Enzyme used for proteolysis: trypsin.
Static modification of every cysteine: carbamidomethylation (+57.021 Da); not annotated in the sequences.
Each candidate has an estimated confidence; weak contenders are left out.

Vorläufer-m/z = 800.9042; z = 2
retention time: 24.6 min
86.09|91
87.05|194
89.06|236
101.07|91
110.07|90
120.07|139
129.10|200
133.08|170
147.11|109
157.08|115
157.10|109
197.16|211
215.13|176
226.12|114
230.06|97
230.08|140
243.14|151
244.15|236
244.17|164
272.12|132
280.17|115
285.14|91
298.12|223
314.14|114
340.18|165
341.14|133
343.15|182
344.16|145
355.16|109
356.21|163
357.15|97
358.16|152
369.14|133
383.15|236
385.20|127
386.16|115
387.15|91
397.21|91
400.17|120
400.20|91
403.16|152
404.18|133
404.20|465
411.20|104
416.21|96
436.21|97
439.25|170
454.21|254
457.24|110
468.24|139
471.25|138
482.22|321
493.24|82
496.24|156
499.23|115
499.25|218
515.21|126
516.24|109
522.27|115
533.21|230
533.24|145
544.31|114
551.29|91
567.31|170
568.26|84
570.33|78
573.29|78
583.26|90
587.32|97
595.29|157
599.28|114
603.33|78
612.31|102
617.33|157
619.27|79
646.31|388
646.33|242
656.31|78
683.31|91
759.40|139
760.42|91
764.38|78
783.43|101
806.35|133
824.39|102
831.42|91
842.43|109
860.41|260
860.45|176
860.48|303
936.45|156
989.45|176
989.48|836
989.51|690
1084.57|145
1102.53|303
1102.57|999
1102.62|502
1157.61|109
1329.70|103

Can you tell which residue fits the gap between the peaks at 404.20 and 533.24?
With a residue mass of 129.04, glutamate (E) matches the gap of 129.04.

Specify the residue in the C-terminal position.
Lysine, symbol K.

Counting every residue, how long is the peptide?
14 amino acid residues.

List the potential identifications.
1. GVDNLLETLLECPK: 99%

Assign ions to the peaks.
244.17 is y2, 272.12 is b3, 369.14 is b4-NH3, 386.16 is b4, 404.20 is y3, 471.25 is a5, 482.22 is b5-NH3, 499.25 is b5, 533.24 is y4, 646.33 is y5, 759.40 is y6, 842.43 is b8, 860.45 is y7, 989.51 is y8, 1084.57 is y9-H2O, 1102.57 is y9, 1329.70 is y11

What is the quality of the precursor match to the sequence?
We calculate m/z 800.9162, so the error is -15.0 ppm.

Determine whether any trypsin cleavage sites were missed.
Zero.